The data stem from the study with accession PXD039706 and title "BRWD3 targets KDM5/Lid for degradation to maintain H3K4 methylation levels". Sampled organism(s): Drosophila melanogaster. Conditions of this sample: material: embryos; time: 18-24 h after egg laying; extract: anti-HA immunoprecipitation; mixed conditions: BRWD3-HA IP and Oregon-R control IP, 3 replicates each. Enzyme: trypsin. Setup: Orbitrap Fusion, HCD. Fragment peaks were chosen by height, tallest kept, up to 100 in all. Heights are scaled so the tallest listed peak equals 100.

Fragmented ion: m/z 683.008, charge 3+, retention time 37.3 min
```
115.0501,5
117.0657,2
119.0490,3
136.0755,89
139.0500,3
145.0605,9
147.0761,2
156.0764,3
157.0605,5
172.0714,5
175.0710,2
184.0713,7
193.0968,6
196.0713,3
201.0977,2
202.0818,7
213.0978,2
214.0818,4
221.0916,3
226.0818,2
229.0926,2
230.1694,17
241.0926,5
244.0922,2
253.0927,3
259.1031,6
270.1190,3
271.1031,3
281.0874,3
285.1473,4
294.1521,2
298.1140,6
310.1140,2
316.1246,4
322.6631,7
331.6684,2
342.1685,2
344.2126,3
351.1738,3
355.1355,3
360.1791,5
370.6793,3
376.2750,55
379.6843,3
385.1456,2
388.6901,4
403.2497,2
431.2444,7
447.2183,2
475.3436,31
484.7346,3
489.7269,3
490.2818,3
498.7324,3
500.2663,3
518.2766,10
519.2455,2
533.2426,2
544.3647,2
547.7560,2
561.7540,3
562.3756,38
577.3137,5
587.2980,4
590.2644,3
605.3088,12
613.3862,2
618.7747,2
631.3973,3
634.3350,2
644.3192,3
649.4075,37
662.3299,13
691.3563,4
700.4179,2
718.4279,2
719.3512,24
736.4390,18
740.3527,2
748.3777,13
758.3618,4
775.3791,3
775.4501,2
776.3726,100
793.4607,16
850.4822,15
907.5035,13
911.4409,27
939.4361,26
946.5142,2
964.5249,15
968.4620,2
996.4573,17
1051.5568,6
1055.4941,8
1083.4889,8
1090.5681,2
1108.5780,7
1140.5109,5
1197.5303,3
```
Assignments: 376.2750 y1 +K(+229.16) | 475.3436 y2 +V | 562.3756 y3 +S | 649.4075 y4 +S | 736.4390 y5 +S | 793.4607 y6 +G | 850.4822 y7 +G | 907.5035 y8 +G | 964.5249 y9 +G | 1051.5568 y10 +S | 1108.5780 y11 +G | 344.2126 b2 +(+229.16)-GG | 431.2444 b3 +S | 518.2766 b4 +S | 605.3088 b5 +S | 662.3299 b6 +G | 719.3512 b7 +G | 776.3726 b8 +G | 939.4361 b9 +Y | 996.4573 b10 +G | 1083.4889 b11 +S | 1140.5109 b12 +G | 1197.5303 b13 +G | 544.3647 y3-H2O | 631.3973 y4-H2O | 718.4279 y5-H2O | 775.4501 y6-H2O | 946.5142 y9-H2O | 1090.5681 y11-H2O | 500.2663 b4-H2O | 587.2980 b5-H2O | 644.3192 b6-H2O | 758.3618 b8-H2O | 403.2497 a3 | 490.2818 a4 | 577.3137 a5 | 634.3350 a6 | 691.3563 a7 | 748.3777 a8 | 911.4409 a9 | 968.4620 a10 | 1055.4941 a11 | 115.0501 internal-GG | 117.0657 internal-GS-CO | 145.0605 internal-GS | 147.0761 internal-SS-CO | 157.0605 internal-SS-H2O | 172.0714 internal-GGG | 175.0710 internal-SS | 184.0713 internal-SGG-H2O | 193.0968 internal-GY-CO | 202.0818 internal-SGG | 221.0916 internal-GY | 229.0926 internal-GGGG | 259.1031 internal-SGGG | 136.0755 imm Y | 230.1694 intact tag
Peptide: (+229.16)-GGSSSGGGYGSGGGGSSSVK(+229.16)
Estimated confidence: near certain
Could also be: none
Mods: a TMT 6/10/11-plex tag on the N-terminus and a TMT 6/10/11-plex tag on K20
Monoisotopic mass: 2046.0020 Da
Cleavages seen: 18 of 19
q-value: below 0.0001
Source protein: Keratin, type II cytoskeletal 2 epidermal (KRT2, P35908)
Position in protein: 604-623
Neutral mass: 2046.002 Da